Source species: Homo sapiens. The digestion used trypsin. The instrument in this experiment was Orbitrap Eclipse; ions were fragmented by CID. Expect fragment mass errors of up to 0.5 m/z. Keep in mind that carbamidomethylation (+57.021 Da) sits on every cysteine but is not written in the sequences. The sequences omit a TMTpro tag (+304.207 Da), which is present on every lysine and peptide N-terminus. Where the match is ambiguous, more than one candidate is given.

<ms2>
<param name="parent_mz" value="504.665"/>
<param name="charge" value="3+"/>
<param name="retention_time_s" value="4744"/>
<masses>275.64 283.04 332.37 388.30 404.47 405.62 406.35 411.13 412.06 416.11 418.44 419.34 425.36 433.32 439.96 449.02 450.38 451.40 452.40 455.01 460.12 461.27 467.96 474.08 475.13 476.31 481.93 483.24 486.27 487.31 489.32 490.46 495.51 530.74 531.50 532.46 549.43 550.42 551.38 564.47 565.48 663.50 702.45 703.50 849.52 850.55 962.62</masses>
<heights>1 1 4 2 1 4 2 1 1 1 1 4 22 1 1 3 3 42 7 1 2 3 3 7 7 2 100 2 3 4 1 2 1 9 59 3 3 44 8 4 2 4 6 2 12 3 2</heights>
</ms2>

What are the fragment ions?
451.40 is y_1, 550.42 is y_2, 663.50 is y_3, 332.37 is y_3²⁺, 419.34 is b_1, 702.45 is b_4, 849.52 is b_5, 425.36 is b_5²⁺, 962.62 is b_6, 481.93 is b_6²⁺, 531.50 is b_7²⁺, 452.40 is y_1 M+1, 551.38 is y_2 M+1, 703.50 is b_4 M+1, 850.55 is b_5 M+1

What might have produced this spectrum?
NLGLFIVK
Conf.: 99%
Lower-ranked matches: n/a

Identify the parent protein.
CCA tRNA nucleotidyltransferase 1, mitochondrial (TRNT1, Q96Q11), residues 321 to 328.

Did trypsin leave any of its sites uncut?
No site was missed.

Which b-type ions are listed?
b1, b4, b5, b6 and b7.

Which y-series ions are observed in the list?
y1, y2 and y3.